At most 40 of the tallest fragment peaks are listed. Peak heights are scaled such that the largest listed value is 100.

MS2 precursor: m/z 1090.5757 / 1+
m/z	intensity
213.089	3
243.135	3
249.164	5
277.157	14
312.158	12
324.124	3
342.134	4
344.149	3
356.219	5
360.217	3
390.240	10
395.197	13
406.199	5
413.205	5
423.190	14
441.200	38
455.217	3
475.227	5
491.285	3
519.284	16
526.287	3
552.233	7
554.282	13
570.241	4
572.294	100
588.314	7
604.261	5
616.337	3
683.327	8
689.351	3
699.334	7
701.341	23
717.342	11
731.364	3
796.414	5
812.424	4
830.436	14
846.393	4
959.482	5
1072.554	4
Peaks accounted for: {"y3+": 360.217, "y5+": 572.294, "y6+": 701.341, "b2+": 277.157, "b3+": 390.240, "b4+": 519.284, "b5+": 616.337, "b6+": 731.364, "b7+": 830.436, "b8+": 959.482, "y2-H2O+": 243.135, "y5-H2O+": 554.282, "y6-H2O+": 683.327, "y7-H2O+": 796.414, "b7-H2O+": 812.424, "a2+": 249.164, "a4+": 491.285, "precursor-H2O+": 1072.554, "internal-PD": 213.089, "internal-PDV": 312.158, "internal-EPD-H2O": 324.124, "internal-EPD": 342.134, "internal-DVE": 344.149, "internal-LIE": 356.219, "internal-EPDV": 441.200, "internal-IEPD": 455.217}
Candidate: YLIEPDVEL
Reliability: 99%
Mass error: +8.3 ppm; Matched intensity: 76%; Cleavages seen: 7 of 8; Source protein: Armadillo repeat-containing protein 8 (ARMC8, Q8IUR7); Protein positions: 306-314; Neutral mass: 1089.568 Da; Residues the ladder does not order: Y1-L2

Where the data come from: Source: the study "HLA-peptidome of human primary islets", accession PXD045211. Species of origin: Homo sapiens. Conditions of this sample: material: pancreatic islets; clinical group: non-diabetic donor; treatment: none (untreated); extract: HLA class I-bound peptides (W6/32 immunoprecipitation). Which protease was used? None; the peptides were measured undigested. Instrument of acquisition: timsTOF SCP.